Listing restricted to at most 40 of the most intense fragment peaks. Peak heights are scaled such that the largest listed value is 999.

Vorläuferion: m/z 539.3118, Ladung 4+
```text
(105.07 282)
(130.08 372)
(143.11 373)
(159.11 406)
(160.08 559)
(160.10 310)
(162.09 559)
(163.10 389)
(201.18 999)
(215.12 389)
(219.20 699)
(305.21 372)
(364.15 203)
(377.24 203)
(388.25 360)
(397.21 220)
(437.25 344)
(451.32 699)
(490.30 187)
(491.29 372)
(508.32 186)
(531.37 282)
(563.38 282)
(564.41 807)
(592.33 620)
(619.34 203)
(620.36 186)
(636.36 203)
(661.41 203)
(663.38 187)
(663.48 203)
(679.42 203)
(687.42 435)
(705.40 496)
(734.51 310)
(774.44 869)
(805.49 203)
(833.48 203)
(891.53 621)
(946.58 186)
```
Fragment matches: y1+ +K(+304.21) = 451.32; y3+ +VE = 679.42; b1+ +(+304.21)-W = 491.29; b2+ +Q = 619.34; b4+ +TL = 833.48; b5+ +L = 946.58; y3-H2O+ = 661.41; y4-NH3++ = 388.25; a4+ = 805.49; tag ion = 305.21
Proposed peptide: (+304.21)-WQTLLSVDDLVEK(+304.21) [99%]
Modifications: an iTRAQ 8-plex tag on the N-terminus and an iTRAQ 8-plex tag on K13
Precursor mass error: -0.6 ppm
Share of listed intensity explained: 20%
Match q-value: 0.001
Protein: N-acetylglucosamine-6-sulfatase (Gns, Q8BFR4)
Taxon: Mus musculus

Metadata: The sample under study is from Mus musculus. The sample: material: cultured fibroblast cells; time: 24 h treatment; medium: DMEM with 10% fetal bovine serum; mixed in run: normal NIH-3T3 and Ras-transformed NIH-3T3 cells treated with vehicle (DMSO), geldanamycin, PU-H71 or pochoxime A. Proteins were digested with trypsin. The spectra were recorded on TripleTOF 5600.